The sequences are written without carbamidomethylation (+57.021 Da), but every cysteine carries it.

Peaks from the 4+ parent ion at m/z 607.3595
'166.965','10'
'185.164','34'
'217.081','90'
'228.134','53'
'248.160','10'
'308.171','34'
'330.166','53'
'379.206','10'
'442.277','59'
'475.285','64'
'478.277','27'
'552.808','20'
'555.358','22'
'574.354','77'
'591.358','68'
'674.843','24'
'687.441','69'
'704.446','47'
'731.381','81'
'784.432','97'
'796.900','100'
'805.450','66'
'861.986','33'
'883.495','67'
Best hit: LGHAVILLGSEHEGKVVLVAGVTK
Certainty: 0.90
Mods: none | Chemical formula: C110H188N30O31 | Calculated mass: 2425.4057 Da | Precursor mass error: +1.3 ppm | Matched intensity: 53% | Backbone bonds with an ion: 10 of 23 | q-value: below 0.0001 | Stretches of unproven order: L1-H3, G9-V17, A20-V22, T23-K24
Peaks accounted for: int. SE = 217.081, int. VAG = 228.134, y_2 = 248.160, b_3 = 308.171, b_4 = 379.206, y_5 = 475.285, b_5 = 478.277, y_6 = 574.354, b_6 = 591.358, y_7 = 687.441, b_7 = 704.446, y_16^2+ = 805.450, y_17^2+ = 861.986

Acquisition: Taxonomy: Pseudomonas putida KT2440. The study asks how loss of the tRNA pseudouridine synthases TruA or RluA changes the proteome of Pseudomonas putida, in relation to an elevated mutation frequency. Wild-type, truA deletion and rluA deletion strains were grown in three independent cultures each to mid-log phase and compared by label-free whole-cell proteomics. Recorded for this sample: strain: PaW85 (KT2440 isogenic); material: whole cells; genotype: wild type; medium: M9 glucose + casamino acids; time: mid-log phase. Digestion of the proteins employed trypsin. Tandem mass spectra were obtained on LTQ Orbitrap XL.